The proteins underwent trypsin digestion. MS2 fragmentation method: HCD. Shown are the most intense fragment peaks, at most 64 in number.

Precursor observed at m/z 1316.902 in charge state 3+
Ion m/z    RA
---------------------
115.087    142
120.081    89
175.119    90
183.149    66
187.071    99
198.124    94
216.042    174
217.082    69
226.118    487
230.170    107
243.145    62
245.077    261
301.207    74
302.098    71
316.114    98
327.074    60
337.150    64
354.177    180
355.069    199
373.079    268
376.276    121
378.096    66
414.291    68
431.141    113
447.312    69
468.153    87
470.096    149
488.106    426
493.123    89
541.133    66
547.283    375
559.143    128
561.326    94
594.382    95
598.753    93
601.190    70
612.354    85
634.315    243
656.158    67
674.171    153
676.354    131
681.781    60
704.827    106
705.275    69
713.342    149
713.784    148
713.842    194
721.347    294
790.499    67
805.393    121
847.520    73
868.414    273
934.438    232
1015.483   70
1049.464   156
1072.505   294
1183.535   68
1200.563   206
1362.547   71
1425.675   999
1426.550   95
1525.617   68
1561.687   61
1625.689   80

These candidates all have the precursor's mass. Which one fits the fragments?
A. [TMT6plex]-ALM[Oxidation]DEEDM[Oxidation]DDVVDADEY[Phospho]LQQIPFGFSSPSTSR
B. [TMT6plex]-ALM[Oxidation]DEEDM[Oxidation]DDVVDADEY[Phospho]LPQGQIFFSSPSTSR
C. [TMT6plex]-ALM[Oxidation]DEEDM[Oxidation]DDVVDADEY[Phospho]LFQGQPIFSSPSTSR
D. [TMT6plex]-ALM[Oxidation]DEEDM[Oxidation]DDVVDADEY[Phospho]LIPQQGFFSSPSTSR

Answer: D

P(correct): 0.99
Annotation:
- 120.081: imm(F)
- 175.119: y1
- 187.071: int DA
- 198.124: int PQ-CO
- 216.042: imm(Y(ph))
- 217.082: int DE-CO
- 226.118: int PQ
- 230.170: intact tag
- 245.077: int DE
- 301.207: b1
- 302.098: int DAD
- 316.114: int ADE
- 354.177: int PQQ
- 355.069: int EY[Phospho]-H2O
- 373.079: int EY[Phospho]
- 378.096: int DM[Oxidation]D
- 414.291: b2
- 431.141: int DADE
- 470.096: int DEY[Phospho]-H2O
- 488.106: int DEY[Phospho]
- 493.123: int DM[Oxidation]DD
- 547.283: y5
- 559.143: int ADEY[Phospho]
- 561.326: b3
- 601.190: int DEY[Phospho]L
- 612.354: b4-CH4SO
- 634.315: y6
- 676.354: b4
- 704.827: y13-NH3(2+)
- 713.342: y13(2+)
- 713.842: y13(2+) M+1
- 721.347: y7
- 805.393: b5
- 868.414: y8
- 934.438: b6
- 1015.483: y9
- 1049.464: b7
- 1072.505: y10
- 1183.535: y11-NH3
- 1200.563: y11
- 1425.675: y13
- 1426.550: b10
- 1525.617: b11